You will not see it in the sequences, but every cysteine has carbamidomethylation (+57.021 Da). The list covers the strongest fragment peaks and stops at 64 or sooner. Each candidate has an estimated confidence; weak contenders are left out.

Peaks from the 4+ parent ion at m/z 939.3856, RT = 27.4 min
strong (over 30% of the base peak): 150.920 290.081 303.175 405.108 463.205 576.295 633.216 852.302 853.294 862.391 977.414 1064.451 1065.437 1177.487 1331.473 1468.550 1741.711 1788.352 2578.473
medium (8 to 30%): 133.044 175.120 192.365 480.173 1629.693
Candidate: CECPTGFSYNDLLLVCEDIDECSN(+0.98)GDNLCQR
How sure: fairly confident
Modified residues: deamidation on N24
Calculated monoisotopic mass: 3753.4997 Da
Mass error: +3.6 ppm
Explained intensity: 65%
Bonds covered: 11 of 30
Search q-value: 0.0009
Protein match: Fibrillin-2 (FBN2, P35556)
Position in protein: 1833-1863
Species: Homo sapiens
Residues the ladder does not order: C1-E2, C3-F7, S8-D11, L12-I19, D20-C22, G25-N27
Labelled peaks:
a1	133.044
y1	175.120
b2	290.081
y2	303.175
internal-CED	405.108
y3	463.205
internal-SYND	480.173
y4	576.295
b7	852.302
y7	862.391
y8	977.414
y9	1064.451
b11	1331.473
y12	1468.550

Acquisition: organism=Homo sapiens. Experimental condition: strain: HEK293T; material: recombinant protein purified from conditioned medium; genotype: POGLUT2 and POGLUT3 double knockout; protein: FBN2 C-terminal fragment. Proteolysis was carried out with trypsin. Instrument: Q Exactive; fragmentation: HCD.